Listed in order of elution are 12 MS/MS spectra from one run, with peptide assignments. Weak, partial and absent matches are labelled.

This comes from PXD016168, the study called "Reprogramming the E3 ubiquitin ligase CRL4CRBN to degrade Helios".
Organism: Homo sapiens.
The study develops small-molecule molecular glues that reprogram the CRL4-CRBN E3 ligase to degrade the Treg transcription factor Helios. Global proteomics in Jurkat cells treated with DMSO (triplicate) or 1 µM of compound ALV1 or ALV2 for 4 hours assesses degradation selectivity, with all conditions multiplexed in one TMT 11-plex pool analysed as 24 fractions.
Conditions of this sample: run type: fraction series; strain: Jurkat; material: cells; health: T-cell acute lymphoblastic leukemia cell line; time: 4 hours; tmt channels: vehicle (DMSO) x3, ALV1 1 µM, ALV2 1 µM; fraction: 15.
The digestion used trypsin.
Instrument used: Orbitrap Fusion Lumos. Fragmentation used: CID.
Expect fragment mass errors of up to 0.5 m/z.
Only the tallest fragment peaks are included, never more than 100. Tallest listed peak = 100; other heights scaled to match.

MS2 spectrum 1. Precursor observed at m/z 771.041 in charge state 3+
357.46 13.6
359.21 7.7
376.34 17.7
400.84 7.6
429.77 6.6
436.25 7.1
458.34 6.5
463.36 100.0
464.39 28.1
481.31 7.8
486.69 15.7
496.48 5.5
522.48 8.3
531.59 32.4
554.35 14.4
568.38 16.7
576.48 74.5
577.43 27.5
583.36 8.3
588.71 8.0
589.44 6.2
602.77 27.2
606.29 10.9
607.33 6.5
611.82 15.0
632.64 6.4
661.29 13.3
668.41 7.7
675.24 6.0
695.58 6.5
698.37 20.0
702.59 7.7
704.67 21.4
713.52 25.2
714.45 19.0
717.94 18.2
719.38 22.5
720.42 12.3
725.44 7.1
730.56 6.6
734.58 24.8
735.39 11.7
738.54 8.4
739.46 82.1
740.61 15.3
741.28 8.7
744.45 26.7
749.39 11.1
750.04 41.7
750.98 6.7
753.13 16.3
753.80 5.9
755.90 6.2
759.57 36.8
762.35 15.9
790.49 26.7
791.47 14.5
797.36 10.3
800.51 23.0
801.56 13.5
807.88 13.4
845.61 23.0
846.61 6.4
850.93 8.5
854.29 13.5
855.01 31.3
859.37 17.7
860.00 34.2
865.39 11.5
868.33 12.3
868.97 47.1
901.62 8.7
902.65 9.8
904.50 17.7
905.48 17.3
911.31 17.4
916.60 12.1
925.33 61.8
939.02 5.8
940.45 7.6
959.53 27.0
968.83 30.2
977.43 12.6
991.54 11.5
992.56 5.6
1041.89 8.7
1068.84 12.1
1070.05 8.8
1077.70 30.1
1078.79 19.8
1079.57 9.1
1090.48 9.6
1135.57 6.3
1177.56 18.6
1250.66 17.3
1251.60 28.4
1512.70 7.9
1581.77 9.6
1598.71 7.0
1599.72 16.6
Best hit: (+229.16)-ESC(+57.02)IANSGSDC(+57.02)TSHLSK(+229.16)
Match probability: 99%
Runners-up: none
Formula: C87[13C]8H157N25[15N]2O35S2
Measured neutral mass: 2310.101 Da
Ions assigned: y2 463.36, y3 576.48, b15++ 925.33, y7++ or y13+++ 531.59, b16++ 968.83, y2 13C 464.39, y3 13C 577.43, b16-H2O++ 959.53, b5 790.49, y4 713.52, y5 800.51, b4 719.38, y11++ 704.67, y1 376.34, b14-H2O++ 859.37, b6 904.50, b10 1250.66, b9++ 568.38, b5 13C 791.47, y4++ 357.46, y5 13C 801.56, b4 13C 720.42, b14++ 868.33, b7 991.54, b3 606.29, y6 901.62, y8++ 588.71, y5++ 400.84, b13 1598.71, y9++ 632.64, b9 1135.57, b7 13C 992.56

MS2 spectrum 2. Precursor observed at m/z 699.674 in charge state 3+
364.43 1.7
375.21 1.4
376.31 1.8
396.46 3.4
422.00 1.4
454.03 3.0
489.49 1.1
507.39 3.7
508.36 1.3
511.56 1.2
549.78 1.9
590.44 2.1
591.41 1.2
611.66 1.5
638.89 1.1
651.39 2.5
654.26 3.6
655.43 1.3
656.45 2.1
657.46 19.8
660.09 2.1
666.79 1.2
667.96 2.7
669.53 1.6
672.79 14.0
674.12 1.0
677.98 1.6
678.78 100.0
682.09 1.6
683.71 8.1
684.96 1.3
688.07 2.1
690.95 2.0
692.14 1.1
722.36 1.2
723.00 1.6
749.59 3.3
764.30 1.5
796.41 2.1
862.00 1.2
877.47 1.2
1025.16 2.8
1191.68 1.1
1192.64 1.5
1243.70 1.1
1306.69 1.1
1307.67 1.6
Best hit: (+229.16)-DVM(+15.99)EGVTVDDHM(+15.99)MK(+229.16)
Match probability: 80%
Runners-up: (+229.16)-DVM(+15.99)EGVTVDDHMM(+15.99)K(+229.16) (10%)
The fragments leave the site open.
Measured neutral mass: 2096.000 Da
Ions assigned, taking the likeliest candidate: y2 507.39, y3 654.26, y4++ 396.46, y3 13C 655.43, y2 13C 508.36

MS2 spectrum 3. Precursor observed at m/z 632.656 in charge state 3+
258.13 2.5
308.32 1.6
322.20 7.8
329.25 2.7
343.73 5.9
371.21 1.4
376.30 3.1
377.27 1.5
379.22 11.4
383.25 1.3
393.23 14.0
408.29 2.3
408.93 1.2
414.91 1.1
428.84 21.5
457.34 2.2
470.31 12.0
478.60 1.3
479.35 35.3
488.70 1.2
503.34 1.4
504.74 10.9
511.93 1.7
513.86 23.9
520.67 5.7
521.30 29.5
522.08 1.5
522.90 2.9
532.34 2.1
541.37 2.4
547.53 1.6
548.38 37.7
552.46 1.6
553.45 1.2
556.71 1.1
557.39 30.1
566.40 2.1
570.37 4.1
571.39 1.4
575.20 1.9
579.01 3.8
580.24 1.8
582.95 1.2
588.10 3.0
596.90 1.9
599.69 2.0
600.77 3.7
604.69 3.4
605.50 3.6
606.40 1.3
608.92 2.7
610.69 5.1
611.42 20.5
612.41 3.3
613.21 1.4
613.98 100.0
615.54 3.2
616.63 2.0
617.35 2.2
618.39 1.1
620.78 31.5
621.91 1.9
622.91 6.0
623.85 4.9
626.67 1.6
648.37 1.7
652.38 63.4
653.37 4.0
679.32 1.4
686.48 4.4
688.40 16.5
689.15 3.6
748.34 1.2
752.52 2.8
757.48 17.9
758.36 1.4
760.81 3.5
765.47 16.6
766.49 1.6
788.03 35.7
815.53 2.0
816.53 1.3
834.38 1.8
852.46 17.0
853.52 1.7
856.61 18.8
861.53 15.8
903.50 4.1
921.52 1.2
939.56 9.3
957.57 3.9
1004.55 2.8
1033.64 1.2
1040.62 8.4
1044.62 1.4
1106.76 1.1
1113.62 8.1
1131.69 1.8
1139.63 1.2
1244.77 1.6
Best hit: (+229.16)-EQQAAVTSSIMQAM(+15.99)R
Match probability: 99%
Runners-up: none
Formula: C74[13C]4H135N22[15N]O27S2
Measured neutral mass: 1894.946 Da
Ions assigned: b10-H2O++ 613.98, y5 652.38, b13++ 788.03, b7++ 479.35, b9-H2O++ 557.39, y4 521.30, b8-H2O++ 513.86, b6++ 428.84, b6 856.61, b5 757.48, y7 852.46, y6 765.47, b11++ 688.40, b14++ 861.53, y3 393.23, b5++ 379.22, y8 939.56, y9 1040.62, b9-H2O 1113.62, y2 322.20, b10++ 622.91, b4 686.48, y10++ 570.37, y5 13C 653.37, b7 957.57, b3 615.54, y3-NH3 376.30, b8++ 522.90, b12++ 752.52, b9++ 566.40, y7 13C 853.52, y6 13C 766.49, b5 13C 758.36

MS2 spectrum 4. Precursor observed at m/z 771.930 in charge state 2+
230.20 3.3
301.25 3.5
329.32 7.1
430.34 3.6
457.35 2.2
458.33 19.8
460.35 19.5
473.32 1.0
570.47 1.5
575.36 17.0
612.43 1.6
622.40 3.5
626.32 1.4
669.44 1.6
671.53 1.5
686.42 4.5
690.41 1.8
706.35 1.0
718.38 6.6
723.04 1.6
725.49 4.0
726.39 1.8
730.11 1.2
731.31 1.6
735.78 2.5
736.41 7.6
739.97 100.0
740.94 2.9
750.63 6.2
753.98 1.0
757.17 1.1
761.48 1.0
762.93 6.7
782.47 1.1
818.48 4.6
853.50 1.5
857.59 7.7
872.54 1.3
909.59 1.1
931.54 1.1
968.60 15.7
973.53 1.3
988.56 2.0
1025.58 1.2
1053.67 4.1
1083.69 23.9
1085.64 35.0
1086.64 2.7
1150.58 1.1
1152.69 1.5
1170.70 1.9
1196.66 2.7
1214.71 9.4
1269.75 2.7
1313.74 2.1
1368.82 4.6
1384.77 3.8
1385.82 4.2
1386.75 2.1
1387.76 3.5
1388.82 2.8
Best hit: (+229.16)-VQLTGEPVPM(+15.99)AR
Match probability: 90%
Runners-up: none
Formula: C64[13C]4H116N17[15N]O20S
Measured neutral mass: 1541.845 Da
Ions assigned: y11 1214.71, b6 857.59, b1 329.32, parent-H2O++ 762.93, b11 1368.82, y6 686.42, b8 1053.67, a1 301.25, a10 1269.75, y11-H2O 1196.66, b2 457.35, b3 570.47, b4 671.53

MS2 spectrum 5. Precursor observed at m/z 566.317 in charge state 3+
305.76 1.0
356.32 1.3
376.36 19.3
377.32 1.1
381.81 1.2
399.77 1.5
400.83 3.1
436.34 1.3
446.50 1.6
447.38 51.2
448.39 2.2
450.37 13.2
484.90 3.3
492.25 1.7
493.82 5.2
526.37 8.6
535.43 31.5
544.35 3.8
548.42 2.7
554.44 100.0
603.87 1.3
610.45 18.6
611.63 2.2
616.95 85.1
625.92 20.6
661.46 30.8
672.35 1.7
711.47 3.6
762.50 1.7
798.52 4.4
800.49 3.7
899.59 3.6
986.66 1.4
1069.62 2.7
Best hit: (+229.16)-ALPC(+57.02)EVSTYAK(+229.16)
Match probability: 99%
Runners-up: none
Formula: C70[13C]8H127N15[15N]2O22S
Measured neutral mass: 1695.929 Da
Ions assigned: b9-H2O++ 616.95, y2 447.38, b8-H2O++ 535.43, b10++ 661.46, b9++ 625.92, y1 376.36, y3 610.45, b6++ 450.37, b7++ 493.82, y5 798.52, b8++ 544.35, b5 800.49, y4 711.47, b6 899.59, b7-H2O++ 484.90, b5++ 400.83, b8-H2O 1069.62, y3 13C 611.63, y2 13C 448.39, b7 986.66, y1 13C 377.32

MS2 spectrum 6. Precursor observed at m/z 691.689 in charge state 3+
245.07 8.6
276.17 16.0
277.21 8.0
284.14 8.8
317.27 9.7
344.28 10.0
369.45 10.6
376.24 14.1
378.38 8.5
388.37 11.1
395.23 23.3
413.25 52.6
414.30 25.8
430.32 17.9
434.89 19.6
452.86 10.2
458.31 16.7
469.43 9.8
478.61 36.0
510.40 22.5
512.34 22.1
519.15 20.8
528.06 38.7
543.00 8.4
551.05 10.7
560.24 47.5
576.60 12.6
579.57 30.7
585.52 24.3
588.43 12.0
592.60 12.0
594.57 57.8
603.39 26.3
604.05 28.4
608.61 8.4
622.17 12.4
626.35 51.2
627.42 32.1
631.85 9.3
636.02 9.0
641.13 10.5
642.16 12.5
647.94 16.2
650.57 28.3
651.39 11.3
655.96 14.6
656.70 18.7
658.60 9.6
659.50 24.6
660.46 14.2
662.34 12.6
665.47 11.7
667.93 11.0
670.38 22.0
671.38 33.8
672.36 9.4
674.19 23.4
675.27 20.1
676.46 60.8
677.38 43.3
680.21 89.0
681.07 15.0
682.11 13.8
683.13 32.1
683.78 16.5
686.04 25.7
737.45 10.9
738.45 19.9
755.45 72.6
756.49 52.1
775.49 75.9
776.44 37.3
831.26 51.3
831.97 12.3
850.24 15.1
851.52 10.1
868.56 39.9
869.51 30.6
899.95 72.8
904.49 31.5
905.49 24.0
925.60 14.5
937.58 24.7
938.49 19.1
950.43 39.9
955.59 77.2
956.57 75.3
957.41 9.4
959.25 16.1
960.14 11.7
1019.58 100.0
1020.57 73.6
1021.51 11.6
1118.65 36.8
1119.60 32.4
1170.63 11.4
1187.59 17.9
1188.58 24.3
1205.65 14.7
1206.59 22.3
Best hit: (+229.16)-LMSDVEDVSLENVHTR
Match probability: 99%
Runners-up: none
Formula: C84[13C]4H146N23[15N]O31S
Measured neutral mass: 2072.045 Da
Ions assigned: b7 1019.58, y8 955.59, b5 775.49, b7 13C 1020.57, b14++ 899.95, y6 755.45, b4 676.46, b9-H2O++ 594.57, y3 413.25, b13++ 831.26, y5 626.35, b8++ 560.24, y7 868.56, b15++ 950.43, y9++ 528.06, b5 13C 776.44, b8 1118.65, y8++ 478.61, b8 13C 1119.60, b6 904.49, b9++ 603.39, parent-H2O+++ 686.04, y10++ 585.52, y4 512.34, y6-NH3 738.45, y2 276.17, b9 1205.65, y6-H2O 737.45, y7-NH3 851.52, y6++ 378.38

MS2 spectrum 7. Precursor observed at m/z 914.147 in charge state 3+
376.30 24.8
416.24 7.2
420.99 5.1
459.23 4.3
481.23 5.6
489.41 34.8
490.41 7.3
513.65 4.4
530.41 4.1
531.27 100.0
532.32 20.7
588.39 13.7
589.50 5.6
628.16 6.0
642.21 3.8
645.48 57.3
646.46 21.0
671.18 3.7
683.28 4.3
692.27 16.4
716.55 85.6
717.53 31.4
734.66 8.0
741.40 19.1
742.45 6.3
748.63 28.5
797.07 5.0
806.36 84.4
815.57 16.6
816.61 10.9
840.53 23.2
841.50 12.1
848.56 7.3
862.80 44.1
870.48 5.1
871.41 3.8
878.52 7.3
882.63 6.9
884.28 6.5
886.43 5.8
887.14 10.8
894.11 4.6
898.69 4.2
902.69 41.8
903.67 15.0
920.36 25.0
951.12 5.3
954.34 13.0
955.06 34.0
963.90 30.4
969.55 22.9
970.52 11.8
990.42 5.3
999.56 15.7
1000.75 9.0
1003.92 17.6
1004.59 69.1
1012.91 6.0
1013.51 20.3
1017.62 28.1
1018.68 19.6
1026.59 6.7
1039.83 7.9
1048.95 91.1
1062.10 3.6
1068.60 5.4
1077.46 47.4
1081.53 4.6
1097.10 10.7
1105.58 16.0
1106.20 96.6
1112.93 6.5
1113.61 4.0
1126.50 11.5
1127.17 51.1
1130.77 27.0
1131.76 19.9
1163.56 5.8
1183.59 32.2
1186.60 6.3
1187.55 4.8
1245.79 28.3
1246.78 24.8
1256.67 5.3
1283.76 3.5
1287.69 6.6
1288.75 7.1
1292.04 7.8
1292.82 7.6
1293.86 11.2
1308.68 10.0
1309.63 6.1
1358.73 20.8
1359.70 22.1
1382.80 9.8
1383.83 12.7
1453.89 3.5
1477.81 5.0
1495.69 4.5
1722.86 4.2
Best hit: (+229.16)-GEDPLVEGC(+57.02)TAHDLDSVAGVLK(+229.16)
Match probability: 99%
Runners-up: none
Formula: C112[13C]8H196N28[15N]2O40S
Measured neutral mass: 2739.419 Da
Ions assigned: b3 531.27, b18++ 1048.95, y5 716.55, b13++ 806.36, y4 645.48, b19++ 1077.46, b14++ 862.80, y7 902.69, y2 489.41, y5 13C 717.53, b16++ 963.90, b12++ 748.63, y10 1245.79, y8 1017.62, y9 1130.77, b15++ 920.36, y10 13C 1246.78, y1 376.30, b6 840.53, b7 969.55, b11 13C 1359.70, y4 13C 646.46, b11 1358.73, b3 13C 532.32, y9 13C 1131.76, y8 13C 1018.68, b5 741.40, b17-H2O++ 1003.92, y6 815.57, y11++ 692.27, y19++ 1105.58, y8-H2O 999.56, y7 13C 903.67, y3 588.39, b6 13C 841.50, b7 13C 970.52, b20++ 1126.50, y6 13C 816.61, y11 1382.80, y2 13C 490.41, b2 416.24, b8 1026.59, b10 1287.69, b9 1186.60, b5 13C 742.45, y15++ 886.43, y3 13C 589.50, y16++ 951.12, b12-H2O 1477.81, b9 13C 1187.55, b12 1495.69, y12 1453.89

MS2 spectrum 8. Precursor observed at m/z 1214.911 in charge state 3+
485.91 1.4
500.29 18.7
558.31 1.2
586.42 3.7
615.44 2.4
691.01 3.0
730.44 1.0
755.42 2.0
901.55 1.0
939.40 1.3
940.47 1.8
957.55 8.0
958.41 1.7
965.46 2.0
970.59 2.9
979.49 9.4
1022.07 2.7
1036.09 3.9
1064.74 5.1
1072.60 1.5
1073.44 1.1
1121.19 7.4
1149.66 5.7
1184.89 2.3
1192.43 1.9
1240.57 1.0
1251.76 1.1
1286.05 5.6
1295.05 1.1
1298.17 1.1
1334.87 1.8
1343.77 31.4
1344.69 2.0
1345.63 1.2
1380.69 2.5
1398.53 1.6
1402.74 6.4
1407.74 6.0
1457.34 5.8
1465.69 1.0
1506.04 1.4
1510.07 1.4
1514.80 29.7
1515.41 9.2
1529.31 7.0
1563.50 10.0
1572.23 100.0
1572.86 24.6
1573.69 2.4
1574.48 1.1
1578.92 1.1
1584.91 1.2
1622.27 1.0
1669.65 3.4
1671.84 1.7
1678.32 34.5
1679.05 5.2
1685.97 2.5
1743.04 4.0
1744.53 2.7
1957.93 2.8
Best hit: (+229.16)-AVGEPMRPLAEEC(+57.02)C(+57.02)QLGLGLC(+57.02)DQVDDPDLR
Match probability: 99%
Runners-up: none
Formula: C148[13C]4H249N42[15N]O52S4
Measured neutral mass: 3641.711 Da
Ions assigned: b26++ 1572.23, b28++ 1678.32, b22++ 1343.77, b25++ 1514.80, y14 1572.86, y4 500.29, b26-H2O++ 1563.50, b15++ 979.49, y8 957.55, b18++ 1121.19, y26++ 1529.31, y12 1402.74, b23++ 1407.74, b24++ 1457.34, b19++ 1149.66, b21++ 1286.05, b17++ 1064.74, b16++ 1036.09, b4 586.42, b11++ 691.01, b7 970.59, b15 1957.93, b11 1380.69, y15 1685.97, y5 615.44, y14 13C 1573.69, y8 13C 958.41

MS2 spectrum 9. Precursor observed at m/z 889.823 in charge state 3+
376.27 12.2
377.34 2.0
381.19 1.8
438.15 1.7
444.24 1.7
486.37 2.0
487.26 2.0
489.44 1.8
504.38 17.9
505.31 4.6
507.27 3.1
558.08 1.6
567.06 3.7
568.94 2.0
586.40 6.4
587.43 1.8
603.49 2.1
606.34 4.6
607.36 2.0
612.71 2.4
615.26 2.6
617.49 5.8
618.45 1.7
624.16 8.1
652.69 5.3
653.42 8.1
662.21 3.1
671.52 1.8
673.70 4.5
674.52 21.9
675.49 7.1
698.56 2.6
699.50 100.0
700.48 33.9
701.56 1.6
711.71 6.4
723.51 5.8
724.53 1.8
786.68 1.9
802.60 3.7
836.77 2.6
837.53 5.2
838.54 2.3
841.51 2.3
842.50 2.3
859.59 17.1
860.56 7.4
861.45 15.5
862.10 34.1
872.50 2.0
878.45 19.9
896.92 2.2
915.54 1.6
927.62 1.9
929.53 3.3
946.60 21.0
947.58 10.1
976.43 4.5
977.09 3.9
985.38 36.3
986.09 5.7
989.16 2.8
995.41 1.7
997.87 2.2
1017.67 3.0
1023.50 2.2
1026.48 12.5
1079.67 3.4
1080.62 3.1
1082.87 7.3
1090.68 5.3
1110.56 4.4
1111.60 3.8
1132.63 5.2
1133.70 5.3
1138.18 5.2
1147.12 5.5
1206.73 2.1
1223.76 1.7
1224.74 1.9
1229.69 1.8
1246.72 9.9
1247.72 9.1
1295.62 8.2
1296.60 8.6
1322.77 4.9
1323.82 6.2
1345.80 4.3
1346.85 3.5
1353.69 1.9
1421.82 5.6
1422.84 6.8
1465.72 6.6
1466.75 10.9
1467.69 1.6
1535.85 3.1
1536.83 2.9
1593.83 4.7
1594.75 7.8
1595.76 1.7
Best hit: (+229.16)-VDAALPPGEGSVVNWSGQGLQK(+229.16)
Match probability: 99%
Runners-up: none
Formula: C113[13C]8H193N29[15N]2O36
Measured neutral mass: 2666.447 Da
Ions assigned: b5 699.50, y17++ 985.38, b5 13C 700.48, y4 674.52, y7 946.60, y2 504.38, y6 859.59, b15++ 861.45, b19++ 1026.48, y1 376.27, y7 13C 947.58, y9 1246.72, y9 13C 1247.72, y9++ 624.16, y6 13C 860.56, y4 13C 675.49, b4 586.40, y3 617.49, b13 1421.82, y8 1132.63, b12 1322.77, y2 13C 505.31, y10 1345.80, y5 802.60, y10 13C 1346.85, b9 1079.67, y7-NH3 929.53, b14 1535.85, b14 13C 1536.83, y6-NH3 842.50, y6-H2O 841.51, y1 13C 377.34, b4 13C 587.43, y3 13C 618.45, b11 1223.76

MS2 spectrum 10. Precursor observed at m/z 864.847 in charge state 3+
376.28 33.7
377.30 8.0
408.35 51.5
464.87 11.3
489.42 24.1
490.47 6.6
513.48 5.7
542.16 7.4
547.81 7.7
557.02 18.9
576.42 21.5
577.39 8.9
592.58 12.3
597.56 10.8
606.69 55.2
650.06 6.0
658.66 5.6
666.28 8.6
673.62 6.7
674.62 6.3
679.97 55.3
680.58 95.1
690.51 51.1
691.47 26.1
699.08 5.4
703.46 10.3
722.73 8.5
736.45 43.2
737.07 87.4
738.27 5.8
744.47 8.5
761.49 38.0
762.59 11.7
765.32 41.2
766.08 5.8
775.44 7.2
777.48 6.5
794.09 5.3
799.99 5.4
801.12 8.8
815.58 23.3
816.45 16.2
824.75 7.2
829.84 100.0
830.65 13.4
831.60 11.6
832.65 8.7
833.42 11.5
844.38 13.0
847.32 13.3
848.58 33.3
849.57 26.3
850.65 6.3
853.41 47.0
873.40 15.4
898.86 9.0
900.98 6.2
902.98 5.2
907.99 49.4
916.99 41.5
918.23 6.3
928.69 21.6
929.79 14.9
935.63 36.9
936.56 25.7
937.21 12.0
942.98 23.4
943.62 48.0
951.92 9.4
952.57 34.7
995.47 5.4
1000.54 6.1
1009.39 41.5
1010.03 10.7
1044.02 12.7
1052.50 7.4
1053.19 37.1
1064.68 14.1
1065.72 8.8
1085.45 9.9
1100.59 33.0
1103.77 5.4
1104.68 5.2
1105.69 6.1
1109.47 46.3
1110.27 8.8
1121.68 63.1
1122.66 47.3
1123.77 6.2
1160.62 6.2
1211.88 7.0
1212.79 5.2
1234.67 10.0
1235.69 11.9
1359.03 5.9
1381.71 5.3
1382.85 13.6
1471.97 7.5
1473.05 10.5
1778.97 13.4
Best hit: (+229.16)-K(+229.16)IDIPSVFIGESSANSLK(+229.16)
Match probability: 99%
Runners-up: none
Formula: C109[13C]12H201N24[15N]3O34
Measured neutral mass: 2591.519 Da
Ions assigned: b11++ 829.84, y9 1121.68, b8++ 679.97, b7++ 606.69, b3++ 408.35, y4 690.51, y9 13C 1122.66, b17++ 1109.47, b9++ 736.45, b13++ 916.99, b15++ 1009.39, b10++ 765.32, y5 761.49, y7 935.63, y1 376.28, y6 848.58, y7 13C 936.56, y2 489.42, b3 815.58, b4 928.69, y3 576.42, b6++ 557.02, b12++ 873.40, b4 13C 929.79, y8 1064.68, y5 13C 762.59, y14++ 833.42, b4++ 464.87, y10 1234.67, b14++ 951.92, y3 13C 577.39, y8 13C 1065.72, y5-NH3 744.47, y1 13C 377.30, b9 1471.97, b16++ 1052.50, y13-H2O++ 775.44, b7 1211.88, y2 13C 490.47, b8 1359.03, b5++ 513.48, y11 1381.71, b7 13C 1212.79

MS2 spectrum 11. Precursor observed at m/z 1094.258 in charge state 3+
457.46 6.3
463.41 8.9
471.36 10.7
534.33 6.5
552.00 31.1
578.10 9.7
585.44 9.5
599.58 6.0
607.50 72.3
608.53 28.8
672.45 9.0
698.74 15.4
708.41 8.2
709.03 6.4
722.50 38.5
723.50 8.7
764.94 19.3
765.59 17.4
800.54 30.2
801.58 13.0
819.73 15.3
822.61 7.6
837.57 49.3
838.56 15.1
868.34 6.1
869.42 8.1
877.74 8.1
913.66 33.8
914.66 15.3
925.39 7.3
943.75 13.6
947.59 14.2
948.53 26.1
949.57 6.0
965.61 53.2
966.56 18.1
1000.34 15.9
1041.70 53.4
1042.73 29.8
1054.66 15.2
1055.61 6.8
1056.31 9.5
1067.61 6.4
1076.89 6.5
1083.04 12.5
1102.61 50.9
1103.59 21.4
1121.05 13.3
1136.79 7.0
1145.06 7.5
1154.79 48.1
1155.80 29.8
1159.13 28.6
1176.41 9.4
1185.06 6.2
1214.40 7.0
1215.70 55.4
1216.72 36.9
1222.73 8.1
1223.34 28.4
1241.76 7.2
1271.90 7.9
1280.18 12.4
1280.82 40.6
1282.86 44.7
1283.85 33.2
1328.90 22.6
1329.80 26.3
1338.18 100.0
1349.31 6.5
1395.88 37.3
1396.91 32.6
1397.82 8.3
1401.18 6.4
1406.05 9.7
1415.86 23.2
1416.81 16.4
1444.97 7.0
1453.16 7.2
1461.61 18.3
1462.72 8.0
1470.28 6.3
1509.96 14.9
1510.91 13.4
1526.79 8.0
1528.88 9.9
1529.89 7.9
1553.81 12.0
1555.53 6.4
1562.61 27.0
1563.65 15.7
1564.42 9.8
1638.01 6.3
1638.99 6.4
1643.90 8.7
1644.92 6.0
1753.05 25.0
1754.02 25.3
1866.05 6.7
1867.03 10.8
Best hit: (+229.16)-IQNSQLQLQLNQDLSILHQDDGSSK(+229.16)
Match probability: 99%
Runners-up: none
Formula: C134[13C]8H236N38[15N]2O48
Measured neutral mass: 3279.752 Da
Ions assigned: b21++ 1338.18, y4 607.50, y9 1215.70, b7 1041.70, y7 965.61, y8 1102.61, y6 837.57, b8 1154.79, b9 1282.86, y5 722.50, b10 1395.88, y9 13C 1216.72, b6 913.66, b9 13C 1283.85, b10 13C 1396.91, y8++ 552.00, b5 800.54, b7 13C 1042.73, b8 13C 1155.80, y4 13C 608.53, b18++ 1159.13, y7-NH3 948.53, b13 13C 1754.02, b13 1753.05, y11 1415.86, y10 1328.90, y8 13C 1103.59, y12++ 764.94, y7 13C 966.56, y11 13C 1416.81, y16++ 1000.34, b12++ 819.73, b6 13C 914.66, y6 13C 838.56, b11 1509.96, y7-H2O 947.59, y15++ 943.75, b11 13C 1510.91, y18++ 1121.05, b5 13C 801.58, b20++ 1280.18, b2 471.36, y12 1528.88, y23++ 1406.05, b8++ 578.10, b3 585.44, b4 672.45, y2 463.41, y5 13C 723.50, y13 1643.90, b19++ 1222.73, y12 13C 1529.89, y13++ 822.61, b8-H2O 1136.79, b14 1866.05, b12 13C 1638.99, b12 1638.01, y13 13C 1644.92, y7-NH3 13C 949.57

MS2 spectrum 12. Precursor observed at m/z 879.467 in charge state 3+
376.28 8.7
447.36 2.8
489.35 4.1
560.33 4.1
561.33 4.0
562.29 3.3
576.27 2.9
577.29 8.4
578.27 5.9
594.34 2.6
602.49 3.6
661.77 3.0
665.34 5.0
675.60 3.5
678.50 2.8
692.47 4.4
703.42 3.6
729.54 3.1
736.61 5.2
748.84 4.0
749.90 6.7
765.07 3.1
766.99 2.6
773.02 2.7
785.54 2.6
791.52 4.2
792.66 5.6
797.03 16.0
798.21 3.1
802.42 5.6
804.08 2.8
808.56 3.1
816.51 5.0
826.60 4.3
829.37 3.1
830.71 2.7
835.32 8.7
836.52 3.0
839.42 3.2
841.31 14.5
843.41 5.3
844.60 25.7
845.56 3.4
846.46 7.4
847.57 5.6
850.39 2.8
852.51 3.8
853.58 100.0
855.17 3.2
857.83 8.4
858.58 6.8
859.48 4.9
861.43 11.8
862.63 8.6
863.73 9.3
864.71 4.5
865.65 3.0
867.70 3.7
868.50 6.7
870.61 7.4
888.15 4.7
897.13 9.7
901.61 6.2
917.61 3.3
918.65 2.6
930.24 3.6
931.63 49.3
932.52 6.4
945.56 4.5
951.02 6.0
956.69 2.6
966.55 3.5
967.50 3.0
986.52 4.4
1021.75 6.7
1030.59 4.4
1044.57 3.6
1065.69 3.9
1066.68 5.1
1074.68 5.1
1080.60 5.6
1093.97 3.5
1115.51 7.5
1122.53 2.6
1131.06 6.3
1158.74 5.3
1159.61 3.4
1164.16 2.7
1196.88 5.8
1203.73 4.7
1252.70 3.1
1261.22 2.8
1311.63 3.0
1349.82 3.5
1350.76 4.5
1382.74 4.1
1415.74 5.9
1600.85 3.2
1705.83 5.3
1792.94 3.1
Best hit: (+229.16)-QM(+15.99)VVLEEEFQNISPEELK(+229.16)
Match probability: 99%
Runners-up: none
Formula: C111[13C]8H192N24[15N]2O38S
Measured neutral mass: 2635.379 Da
Ions assigned: b12++ 853.58, y6 931.63, y5 844.60, b11++ 797.03, b13++ 897.13, y1 376.28, y12++ 846.46, y6 13C 932.52, y8 1158.74, b12 1705.83, b5 816.51, b8 1203.73, b9 1350.76, y5-H2O 826.60, y2 489.35, b4 703.42, y7 1044.57, y8 13C 1159.61, y5 13C 845.56, y4-H2O 729.54, b13 1792.94